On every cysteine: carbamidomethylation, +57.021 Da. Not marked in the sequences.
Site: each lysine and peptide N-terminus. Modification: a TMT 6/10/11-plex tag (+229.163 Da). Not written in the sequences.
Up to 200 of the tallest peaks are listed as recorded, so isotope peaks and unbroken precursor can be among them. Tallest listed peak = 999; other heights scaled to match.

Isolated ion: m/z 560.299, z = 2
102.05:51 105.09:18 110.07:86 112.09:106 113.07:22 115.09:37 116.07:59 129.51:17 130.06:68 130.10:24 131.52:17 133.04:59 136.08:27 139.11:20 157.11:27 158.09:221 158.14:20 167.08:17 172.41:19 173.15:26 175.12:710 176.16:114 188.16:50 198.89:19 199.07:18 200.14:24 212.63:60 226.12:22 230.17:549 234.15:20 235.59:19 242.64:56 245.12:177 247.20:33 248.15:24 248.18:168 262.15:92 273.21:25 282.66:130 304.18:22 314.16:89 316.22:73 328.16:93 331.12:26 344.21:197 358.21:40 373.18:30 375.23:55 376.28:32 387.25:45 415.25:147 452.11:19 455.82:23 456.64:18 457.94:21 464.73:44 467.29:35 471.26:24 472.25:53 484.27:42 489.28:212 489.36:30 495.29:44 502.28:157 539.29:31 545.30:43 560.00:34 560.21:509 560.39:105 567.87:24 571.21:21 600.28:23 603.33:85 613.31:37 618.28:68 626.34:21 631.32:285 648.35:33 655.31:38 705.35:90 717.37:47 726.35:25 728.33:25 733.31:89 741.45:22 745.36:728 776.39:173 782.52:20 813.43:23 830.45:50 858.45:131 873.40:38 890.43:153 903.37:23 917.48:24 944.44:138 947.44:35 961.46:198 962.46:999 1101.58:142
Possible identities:
1. NASENISR (99%)
Bonds covered: 7 of 7 | Source protein: Alpha-1,4 glucan phosphorylase (NEMVEDRAFT_v1g246875, A7SR65) | Location: 275-282 | Protein's organism: Nematostella vectensis | Order not shown by the fragments: none
Peak labels: 102.05 (E immonium), 112.09 (R-NH3 immonium), 157.11 (y1-H2O+), 158.09 (y1-NH3+), 175.12 (y1+), 230.17 (intact tag), 245.12 (y2-NH3+), 262.15 (y2+), 316.22 (a1+), 331.12 (int(SEN)), 344.21 (b1+), 358.21 (y3-NH3+), 375.23 (y3+), 387.25 (a2+), 415.25 (b2+), 471.26 (y4-H2O+), 472.25 (y4-NH3+), 484.27 (b3-H2O+), 489.28 (y4+), 502.28 (b3+), 603.33 (a4+), 613.31 (b4-H2O+), 631.32 (b4+), 705.35 (y6+), 717.37 (a5+), 728.33 (b5-NH3+), 745.36 (b5+), 776.39 (y7+), 830.45 (a6+), 858.45 (b6+)

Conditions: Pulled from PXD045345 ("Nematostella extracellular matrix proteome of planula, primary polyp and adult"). Taxon: Nematostella vectensis. Sample conditions: material: decellularized mesoglea (extracellular matrix). Enzyme used for proteolysis: trypsin. The peptides were measured on Q Exactive.